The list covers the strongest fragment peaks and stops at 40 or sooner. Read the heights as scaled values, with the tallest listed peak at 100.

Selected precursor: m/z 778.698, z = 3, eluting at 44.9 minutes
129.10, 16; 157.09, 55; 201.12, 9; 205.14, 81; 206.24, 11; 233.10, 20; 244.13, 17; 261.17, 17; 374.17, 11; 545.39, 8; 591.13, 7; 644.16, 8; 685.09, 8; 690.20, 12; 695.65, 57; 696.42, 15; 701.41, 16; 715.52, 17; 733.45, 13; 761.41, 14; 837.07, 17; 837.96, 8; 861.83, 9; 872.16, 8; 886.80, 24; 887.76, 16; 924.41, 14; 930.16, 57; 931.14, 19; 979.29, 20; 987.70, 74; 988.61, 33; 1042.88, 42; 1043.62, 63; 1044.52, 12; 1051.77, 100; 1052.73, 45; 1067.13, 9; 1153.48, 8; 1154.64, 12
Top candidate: TMQDSVEDFKTKYEEEINK (very high)
Calculated monoisotopic mass: 2333.0733 Da | Backbone bonds with an ion: 10 of 18 | Residues whose order the peaks leave open: T1-M2, E7-K10, T11-K12, N18-K19
Peaks accounted for: y17(2+) 1051.77; a2 205.14; y16(2+) 987.70; y15(2+) 930.16; y14(2+) 886.80; b2 233.10; y2 261.17; y13(2+) 837.07; y2-17 244.13; y17(3+) 701.41; y1-18 129.10; y6 761.41; y7 924.41; y3 374.17; y9 1153.48; b5-18 545.39; b6-18 644.16; b10(2+) 591.13

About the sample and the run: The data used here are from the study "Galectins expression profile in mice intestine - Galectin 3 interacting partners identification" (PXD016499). The material is from Mus musculus. Digestion enzyme: trypsin. How were the ions fragmented? By HCD. MS2 resolution: low (0.5 m/z tolerance).